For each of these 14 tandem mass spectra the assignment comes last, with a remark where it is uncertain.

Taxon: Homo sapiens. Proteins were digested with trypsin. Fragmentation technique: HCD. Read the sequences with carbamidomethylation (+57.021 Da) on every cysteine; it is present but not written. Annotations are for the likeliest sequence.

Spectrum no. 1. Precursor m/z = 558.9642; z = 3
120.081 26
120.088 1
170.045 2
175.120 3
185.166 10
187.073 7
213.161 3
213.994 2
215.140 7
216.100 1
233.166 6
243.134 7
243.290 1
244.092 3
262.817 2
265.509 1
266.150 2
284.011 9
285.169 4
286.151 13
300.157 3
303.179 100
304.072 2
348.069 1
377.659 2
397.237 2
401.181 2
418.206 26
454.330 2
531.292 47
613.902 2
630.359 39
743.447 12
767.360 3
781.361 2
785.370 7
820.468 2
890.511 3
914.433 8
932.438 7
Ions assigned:
mz,ion
120.081,imm. F
175.120,y1+
185.166,int. LV-CO
187.073,int. EG
213.161,int. LV
215.140,a2+
216.100,int. DQ-CO
243.134,b2+
244.092,int. DQ
266.150,y4++
285.169,y2-H2O+
286.151,y2-NH3+
300.157,b3+
303.179,y2+
401.181,y3-NH3+
418.206,y3+
531.292,y4+
630.359,y5+
743.447,y6+
767.360,b8-H2O+
785.370,b8+
890.511,y7+
914.433,b9-H2O+
932.438,b9+
Peptide call: LEGIGEGEFLVLDQR (0.99)
PTMs: none
Calculated mass: 1673.8625 Da
Backbone bonds with an ion: 9 of 14

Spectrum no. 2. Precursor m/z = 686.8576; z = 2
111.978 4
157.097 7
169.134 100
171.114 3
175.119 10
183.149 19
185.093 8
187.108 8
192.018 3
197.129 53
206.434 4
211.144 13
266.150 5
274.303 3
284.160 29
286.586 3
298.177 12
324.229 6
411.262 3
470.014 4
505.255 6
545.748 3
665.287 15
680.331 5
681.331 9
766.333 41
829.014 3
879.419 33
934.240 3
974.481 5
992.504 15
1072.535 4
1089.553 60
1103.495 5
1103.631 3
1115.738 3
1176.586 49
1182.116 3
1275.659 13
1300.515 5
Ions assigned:
mz,ion
157.097,int. SP-CO
169.134,a2+
175.119,y1+
183.149,int. PL-CO
185.093,int. SP
187.108,int. VS
197.129,b2+
211.144,int. PL
266.150,b3-H2O+
284.160,b3+
298.177,int. SPL
324.229,int. PLL
411.262,int. SPLL
505.255,y5+
665.287,y6+
766.333,y7+
879.419,y8+
992.504,y9+
1072.535,y10-NH3+
1089.553,y10+
1176.586,y11+
1275.659,y12+
Peptide call: PVSPLLTCAGMAR (0.99)
PTMs: only the fixed ones
Calculated mass: 1371.7003 Da
Backbone bonds with an ion: 9 of 12

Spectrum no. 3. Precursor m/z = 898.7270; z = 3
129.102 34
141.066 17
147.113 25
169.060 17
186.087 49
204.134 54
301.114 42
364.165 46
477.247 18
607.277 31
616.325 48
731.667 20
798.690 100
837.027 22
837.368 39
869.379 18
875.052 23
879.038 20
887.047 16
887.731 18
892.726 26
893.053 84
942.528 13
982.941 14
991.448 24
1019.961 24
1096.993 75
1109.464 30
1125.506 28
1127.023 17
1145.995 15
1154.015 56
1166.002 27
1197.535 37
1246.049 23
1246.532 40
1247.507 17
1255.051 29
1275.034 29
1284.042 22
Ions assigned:
mz,ion
129.102,y1-H2O+
147.113,y1+
169.060,b2-NH3+
186.087,b2+
204.134,y2+
301.114,b3+
364.165,y3+
477.247,y4+
607.277,y9++
798.690,y22+++
837.027,y23+++
837.368,y23+++ 13C
875.052,y24+++
892.726,prec-H2O+++
893.053,prec-NH3+++
982.941,y16-NH3++
991.448,y16++
1019.961,y17++
1096.993,y19++
1109.464,b21++
1125.506,y20++
1154.015,y21++
1166.002,b22++
1197.535,y22++
1246.049,y23-H2O++
1246.532,y23-NH3++
1255.051,y23++
Peptide call: ANDSGGPGGPSPSERDRQYCELCGK (0.99)
PTMs: only the fixed ones
Calculated mass: 2693.1558 Da
Backbone bonds with an ion: 13 of 24

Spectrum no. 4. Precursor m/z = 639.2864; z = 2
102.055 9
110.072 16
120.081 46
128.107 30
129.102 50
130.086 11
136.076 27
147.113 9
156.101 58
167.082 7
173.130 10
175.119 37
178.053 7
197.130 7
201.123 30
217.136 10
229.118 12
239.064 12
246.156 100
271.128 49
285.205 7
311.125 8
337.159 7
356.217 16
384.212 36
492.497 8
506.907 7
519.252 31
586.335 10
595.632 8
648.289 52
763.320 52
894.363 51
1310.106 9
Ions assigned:
mz,ion
102.055,imm. E
128.107,a1+
156.101,b1+
175.119,y1+
201.123,int. DL-CO
229.118,int. DL
246.156,y2+
271.128,b2+
356.217,a3+
384.212,b3+
519.252,y5+
648.289,y6+
763.320,y7+
894.363,y8+
Peptide call: [Acetyl]-LDLMDEGTDAR (0.99)
PTMs: acetylation on the N-terminus
Calculated mass: 1276.5605 Da
Backbone bonds with an ion: 8 of 10

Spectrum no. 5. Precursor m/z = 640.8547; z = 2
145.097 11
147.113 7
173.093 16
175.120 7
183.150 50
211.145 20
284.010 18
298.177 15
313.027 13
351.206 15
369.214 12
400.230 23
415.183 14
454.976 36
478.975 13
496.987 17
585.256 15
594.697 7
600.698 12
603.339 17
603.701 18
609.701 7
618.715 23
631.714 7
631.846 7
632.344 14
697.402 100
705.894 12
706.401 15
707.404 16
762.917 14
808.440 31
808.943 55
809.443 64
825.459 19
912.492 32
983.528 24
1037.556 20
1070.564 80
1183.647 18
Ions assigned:
mz,ion
175.120,y1+
183.150,a2+
211.145,b2+
298.177,b3+
351.206,b4-H2O+
369.214,b4+
400.230,y3+
631.846,prec-H2O++
632.344,prec-NH3++
697.402,y6+
808.440,y7-NH3+
825.459,y7+
912.492,y8+
983.528,y9+
1070.564,y10+
1183.647,y11+
Peptide call: PLSASQPSLPQR (0.99)
PTMs: none
Calculated mass: 1279.6884 Da
Backbone bonds with an ion: 8 of 11

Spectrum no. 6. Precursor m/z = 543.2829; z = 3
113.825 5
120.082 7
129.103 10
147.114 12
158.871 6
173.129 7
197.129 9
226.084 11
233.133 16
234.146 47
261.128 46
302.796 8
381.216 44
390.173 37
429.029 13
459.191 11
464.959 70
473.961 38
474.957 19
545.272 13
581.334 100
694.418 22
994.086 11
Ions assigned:
mz,ion
120.082,imm. F
129.103,y1-H2O+
147.114,y1+
197.129,b2-CH4SO+
233.133,a2+
234.146,y2+
261.128,b2+
381.216,y3+
390.173,b3+
459.191,b4-H2O+
581.334,y5+
694.418,y6+
Peptide call: M[Oxidation]LESITNELSLFSK (0.99)
PTMs: oxidation on M1
Calculated mass: 1626.8175 Da
Backbone bonds with an ion: 7 of 13

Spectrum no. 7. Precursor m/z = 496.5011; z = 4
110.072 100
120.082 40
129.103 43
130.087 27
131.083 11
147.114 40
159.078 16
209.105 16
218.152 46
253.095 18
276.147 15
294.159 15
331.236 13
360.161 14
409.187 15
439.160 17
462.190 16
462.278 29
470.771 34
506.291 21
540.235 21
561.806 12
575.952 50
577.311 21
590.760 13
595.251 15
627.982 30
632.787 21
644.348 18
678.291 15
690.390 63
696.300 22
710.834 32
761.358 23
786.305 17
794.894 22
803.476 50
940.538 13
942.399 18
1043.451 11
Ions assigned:
mz,ion
110.072,imm. H
120.082,imm. F
129.103,y1-H2O+
130.087,y1-NH3+
131.083,a2+
147.114,y1+
159.078,b2+
209.105,int. AH
218.152,y2+
253.095,int. HD
294.159,int. GVH
331.236,y3+
360.161,int. IDM
409.187,int. GVHD
439.160,int. HDAD
462.278,y4+
470.771,y8++
506.291,y9++
561.806,y10-H2O++
575.952,y15+++
577.311,y5+
590.760,b11++
627.982,y17+++
644.348,y11++
678.291,b7-H2O+
690.390,y6+
696.300,b7+
761.358,b14++
794.894,y14++
803.476,y7+
940.538,y8+
1043.451,b10+
Peptide call: TGVHDADFEAHIIDMLAK (0.99)
PTMs: none
Calculated mass: 1981.9568 Da
Backbone bonds with an ion: 14 of 17

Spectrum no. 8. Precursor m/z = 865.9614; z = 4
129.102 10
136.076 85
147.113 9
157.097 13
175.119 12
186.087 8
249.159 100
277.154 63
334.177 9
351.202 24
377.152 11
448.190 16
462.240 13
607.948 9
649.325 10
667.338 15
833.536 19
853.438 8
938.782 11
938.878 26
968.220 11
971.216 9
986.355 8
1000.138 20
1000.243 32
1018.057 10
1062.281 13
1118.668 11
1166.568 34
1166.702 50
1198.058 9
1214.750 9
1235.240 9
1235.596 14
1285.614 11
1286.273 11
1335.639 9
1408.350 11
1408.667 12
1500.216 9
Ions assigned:
mz,ion
136.076,imm. Y
175.119,y1+
249.159,a2+
277.154,b2+
334.177,b3+
462.240,b4+
Peptide call: YLGQPSPFTHPHLLRPGEVTPGLSQVEYALR picked at isotope +1 (0.60)

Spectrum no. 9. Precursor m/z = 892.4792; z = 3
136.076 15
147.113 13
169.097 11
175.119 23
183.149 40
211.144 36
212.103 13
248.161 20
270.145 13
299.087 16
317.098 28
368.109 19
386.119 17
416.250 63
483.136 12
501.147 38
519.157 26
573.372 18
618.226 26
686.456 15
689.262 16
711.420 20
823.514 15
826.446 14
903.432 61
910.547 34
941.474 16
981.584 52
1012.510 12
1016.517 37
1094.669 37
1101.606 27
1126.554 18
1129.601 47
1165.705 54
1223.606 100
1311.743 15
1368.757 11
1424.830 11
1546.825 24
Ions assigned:
mz,ion
136.076,imm. Y
175.119,y1+
711.420,y5+
826.446,y6+
903.432,b7+
941.474,y7+
1012.510,y8+
1016.517,b8+
1101.606,a9+
1126.554,y9+
1129.601,b9+
1223.606,y10+
1546.825,y13+
Peptide call: FRENLQDLLPILPNADDYFLLR (0.90)
PTMs: none
Calculated mass: 2674.4119 Da
Backbone bonds with an ion: 10 of 21

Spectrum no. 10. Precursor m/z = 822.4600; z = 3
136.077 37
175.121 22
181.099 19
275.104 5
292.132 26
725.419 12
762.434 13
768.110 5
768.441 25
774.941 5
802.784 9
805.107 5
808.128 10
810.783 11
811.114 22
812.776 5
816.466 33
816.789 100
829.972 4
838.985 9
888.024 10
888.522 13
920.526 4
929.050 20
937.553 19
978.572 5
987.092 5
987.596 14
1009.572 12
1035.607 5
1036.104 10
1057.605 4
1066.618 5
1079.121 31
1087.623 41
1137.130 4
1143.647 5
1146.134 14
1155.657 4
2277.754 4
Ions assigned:
mz,ion
136.077,imm. Y
175.121,y1+
275.104,b2-NH3+
292.132,b2+
725.419,y18+++
768.110,y19+++
816.466,prec-H2O+++
816.789,prec-NH3+++
829.972,y13-NH3++
888.024,y14++
888.522,y14++ 13C
929.050,y15-NH3++
937.553,y15++
978.572,y16-NH3++
987.092,y16++
1035.607,y17-NH3++
1036.104,y17-NH3++ 13C
1079.121,y18-NH3++
1087.623,y18++
1137.130,b19-H2O++
1146.134,b19++
Peptide call: YQSNVVVKYHFRSRSVLVQR (0.90)
PTMs: none
Calculated mass: 2464.3451 Da
Backbone bonds with an ion: 6 of 19

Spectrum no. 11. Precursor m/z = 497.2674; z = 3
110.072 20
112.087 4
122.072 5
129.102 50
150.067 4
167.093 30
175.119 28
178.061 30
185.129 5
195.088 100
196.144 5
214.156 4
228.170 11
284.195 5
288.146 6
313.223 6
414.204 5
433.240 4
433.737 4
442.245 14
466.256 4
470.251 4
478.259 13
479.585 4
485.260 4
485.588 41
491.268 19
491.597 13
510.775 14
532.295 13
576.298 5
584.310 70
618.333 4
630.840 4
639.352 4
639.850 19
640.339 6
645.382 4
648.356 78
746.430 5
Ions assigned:
mz,ion
110.072,imm. H
112.087,imm. R-NH3
167.093,a2+
175.119,y1+
195.088,b2+
414.204,b7-H2O++
433.240,y8-H2O++
433.737,y8-NH3++
442.245,y8++
470.251,b4+
478.259,y12+++
491.268,prec-H2O+++
491.597,prec-NH3+++
510.775,y9++
532.295,y5+
584.310,y10++
639.352,y11-H2O++
639.850,y11-NH3++
645.382,y6+
648.356,y11++
746.430,y7+
Peptide call: GHKFHHTIGGSRR (0.99)
PTMs: none
Calculated mass: 1488.7811 Da
Backbone bonds with an ion: 9 of 12

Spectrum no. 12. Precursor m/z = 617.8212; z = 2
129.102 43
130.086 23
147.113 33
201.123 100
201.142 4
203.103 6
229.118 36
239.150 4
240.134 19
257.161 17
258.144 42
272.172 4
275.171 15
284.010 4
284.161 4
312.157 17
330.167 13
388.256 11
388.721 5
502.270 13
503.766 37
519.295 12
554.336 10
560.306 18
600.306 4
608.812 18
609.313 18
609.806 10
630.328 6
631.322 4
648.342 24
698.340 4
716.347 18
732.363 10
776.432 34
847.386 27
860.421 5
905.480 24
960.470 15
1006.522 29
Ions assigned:
mz,ion
129.102,y1-H2O+
130.086,y1-NH3+
147.113,y1+
201.123,a2+
229.118,b2+
257.161,y2-H2O+
258.144,y2-NH3+
275.171,y2+
312.157,b3-H2O+
330.167,b3+
388.256,y3+
388.721,y6++
502.270,y4-NH3+
503.766,y8++
519.295,y4+
560.306,y9++
608.812,prec-H2O++
609.313,prec-NH3++
630.328,y5-H2O+
648.342,y5+
698.340,b6-H2O+
716.347,b6+
776.432,y6+
847.386,b7+
905.480,y7+
960.470,b8+
1006.522,y8+
Peptide call: DLTEKEMIQK (0.99)
PTMs: none
Calculated mass: 1233.6275 Da
Backbone bonds with an ion: 9 of 9

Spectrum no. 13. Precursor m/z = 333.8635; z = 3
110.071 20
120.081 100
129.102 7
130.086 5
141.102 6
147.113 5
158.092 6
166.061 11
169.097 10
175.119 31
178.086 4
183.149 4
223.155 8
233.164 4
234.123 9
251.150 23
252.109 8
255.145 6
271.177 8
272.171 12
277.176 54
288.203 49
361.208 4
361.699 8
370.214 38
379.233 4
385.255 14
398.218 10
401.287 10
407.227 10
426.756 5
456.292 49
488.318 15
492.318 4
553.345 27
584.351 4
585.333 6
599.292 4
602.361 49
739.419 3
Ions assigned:
mz,ion
110.071,imm. H
120.081,imm. F
158.092,y1-NH3+
175.119,y1+
223.155,int. LH-CO
233.164,a2+
251.150,int. LH
252.109,int. HN
271.177,y2-NH3+
288.203,y2+
361.208,y6-H2O++
361.699,y6-NH3++
370.214,y6++
398.218,b3+
401.287,y3+
426.756,y7++
488.318,y4+
584.351,y5-H2O+
585.333,y5-NH3+
599.292,b5+
602.361,y5+
739.419,y6+
Peptide call: FLHNSILR (0.99)
PTMs: none
Calculated mass: 998.5661 Da
Backbone bonds with an ion: 7 of 7

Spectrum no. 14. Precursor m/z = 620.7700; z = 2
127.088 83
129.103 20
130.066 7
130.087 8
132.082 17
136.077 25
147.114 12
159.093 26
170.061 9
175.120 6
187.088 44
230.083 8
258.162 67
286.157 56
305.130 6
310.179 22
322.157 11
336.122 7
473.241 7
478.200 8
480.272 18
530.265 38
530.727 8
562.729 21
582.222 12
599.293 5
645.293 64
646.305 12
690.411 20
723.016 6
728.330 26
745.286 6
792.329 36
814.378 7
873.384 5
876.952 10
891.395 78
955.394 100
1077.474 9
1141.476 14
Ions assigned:
mz,ion
129.103,y1-H2O+
130.087,y1-NH3+
136.077,imm. Y
147.114,y1+
159.093,imm. W
258.162,a2+
286.157,b2+
310.179,y2+
336.122,int. DGY
473.241,y3+
478.200,y7++
530.265,y4+
562.729,y8-NH3++
645.293,y5+
728.330,y6-CH4SO+
792.329,y6+
891.395,y7-CH4SO+
955.394,y7+
1077.474,y8-CH4SO+
1141.476,y8+
Peptide call: VWYM[Oxidation]DGYYK (0.90)
PTMs: oxidation on M4
Calculated mass: 1239.5270 Da
Backbone bonds with an ion: 8 of 8